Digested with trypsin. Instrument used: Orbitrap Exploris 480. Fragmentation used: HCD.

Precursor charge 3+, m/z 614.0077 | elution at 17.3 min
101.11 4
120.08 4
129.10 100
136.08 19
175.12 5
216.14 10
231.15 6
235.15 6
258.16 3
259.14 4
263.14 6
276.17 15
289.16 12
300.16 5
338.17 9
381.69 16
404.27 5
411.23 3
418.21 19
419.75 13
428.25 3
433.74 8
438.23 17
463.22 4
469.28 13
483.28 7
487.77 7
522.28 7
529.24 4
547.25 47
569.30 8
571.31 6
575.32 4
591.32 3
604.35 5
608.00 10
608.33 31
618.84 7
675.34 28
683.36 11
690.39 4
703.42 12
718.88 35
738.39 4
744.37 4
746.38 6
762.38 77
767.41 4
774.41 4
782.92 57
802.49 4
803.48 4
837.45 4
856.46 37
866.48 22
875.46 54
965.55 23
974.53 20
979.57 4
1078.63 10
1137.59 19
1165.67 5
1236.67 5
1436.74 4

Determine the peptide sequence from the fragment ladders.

For precursor m/z 614.0077 and charge 3+: neutral mass 1839.001 Da.

Reading from the C-terminal end, the y series starts at water plus a proton (19.018):
y1 175.12: +156.10 = R
y? 289.16: +114.04 = a gap consistent with N, or G + G
y? 418.21: +129.05 = E
y? 547.25: +129.04 = E
y? 675.34: +128.09 = K
y? 762.38: +87.04 = S
y? 875.46: +113.08 = L/I
y? 974.53: +99.07 = V
y? 1137.59: +163.06 = Y
y? 1236.67: +99.08 = V
y? 1436.74: +200.07 = a gap, perhaps A + E, or C + P
MH+ - last y ion: 403.27 = a gap of unknown composition

b series, reading in from the N-terminus, initial value a proton (1.007):
b2 276.17: +275.16 = a gap, perhaps F + K
b3 404.27: +128.10 = K
b5 604.35: +200.08 = a gap, perhaps A + E, or C + P
b6 703.42: +99.07 = V
b7 866.48: +163.06 = Y
b8 965.55: +99.07 = V
b9 1078.63: +113.08 = L/I
b10 1165.67: +87.04 = S

What the steps support is (275.16 Da)K(200.08 Da)VYVLSKEE(114.04 Da)R; they leave the rest open. Mass does not tell L from I, so L stands for either.

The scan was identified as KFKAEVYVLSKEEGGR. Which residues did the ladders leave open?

KF accounts for the 275.16 gap (calc. 275.163).
AE accounts for the 200.08 gap (calc. 200.080).
GG accounts for the 114.04 gap (calc. 114.043).
The peptide's calculated mass is 1838.989 Da.

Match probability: 0.99
Annotated peaks:
175.12 y1
289.16 y3
418.21 y4
547.25 y5
675.34 y6
338.17 y6(2+)
762.38 y7
381.69 y7(2+)
875.46 y8
438.23 y8(2+)
974.53 y9
487.77 y9(2+)
1137.59 y10
569.30 y10(2+)
1236.67 y11
618.84 y11(2+)
683.36 y12(2+)
1436.74 y13
718.88 y13(2+)
782.92 y14(2+)
522.28 y14(3+)
856.46 y15(2+)
571.31 y15(3+)
276.17 b2
404.27 b3
604.35 b5
703.42 b6
866.48 b7
433.74 b7(2+)
965.55 b8
483.28 b8(2+)
1078.63 b9
1165.67 b10
529.24 y5-H2O
744.37 y7-H2O
774.41 y14-NH3(2+)
258.16 b2-H2O
259.14 b2-NH3
101.11 a1
608.00 parent-H2O(3+)
608.33 parent-NH3(3+)
216.14 internal-SK
235.15 internal-VY-CO
263.14 internal-VY
300.16 internal-AEV
428.25 internal-KAEV
463.22 internal-AEVY
120.08 immonium F
136.08 immonium Y